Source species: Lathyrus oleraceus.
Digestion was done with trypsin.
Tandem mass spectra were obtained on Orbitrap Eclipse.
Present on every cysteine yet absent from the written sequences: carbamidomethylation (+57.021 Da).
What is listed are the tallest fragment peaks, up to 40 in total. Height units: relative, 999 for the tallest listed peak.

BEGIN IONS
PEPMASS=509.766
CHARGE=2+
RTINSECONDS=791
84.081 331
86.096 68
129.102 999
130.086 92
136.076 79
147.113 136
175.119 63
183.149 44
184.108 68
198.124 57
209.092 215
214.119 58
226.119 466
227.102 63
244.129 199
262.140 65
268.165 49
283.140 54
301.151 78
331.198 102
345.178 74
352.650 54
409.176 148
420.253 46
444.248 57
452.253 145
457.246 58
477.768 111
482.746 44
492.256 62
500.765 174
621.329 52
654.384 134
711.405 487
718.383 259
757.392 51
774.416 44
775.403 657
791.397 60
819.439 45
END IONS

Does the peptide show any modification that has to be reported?
Yes (oxidation on M7 and deamidation on N8).

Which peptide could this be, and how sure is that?
DKGPIVM[Oxidation]N[Deamidated]K
Match probability: 99%
Next best: none found

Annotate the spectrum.
immonium K-NH3 at 84.081, immonium L/I at 86.096, y1-H2O at 129.102, y1-NH3 at 130.086, y1 at 147.113, b2-H2O at 226.119, b2-NH3 at 227.102, b2 at 244.129, y2 at 262.140, internal GPI at 268.165, b3-H2O at 283.140, b3 at 301.151, y3-CH4SO at 345.178, y3 at 409.176, y8-CH4SO++ at 420.253, y4-CH4SO at 444.248, y8++ at 452.253, internal PIVM[Oxidation] at 457.246, prec-CH4SO++ at 477.768, prec-H2O++ at 500.765, y5 at 621.329, y6-CH4SO at 654.384, y7-CH4SO at 711.405, y6 at 718.383, b7 at 757.392, y7 at 775.403

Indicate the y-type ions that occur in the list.
y1, y2, y3, y5, y6, y7 and y8.

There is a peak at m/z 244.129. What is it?
Peak m/z 244.129 -> b2: the first 2 residues (DK), charge 1+.

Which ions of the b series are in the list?
b2, b3 and b7.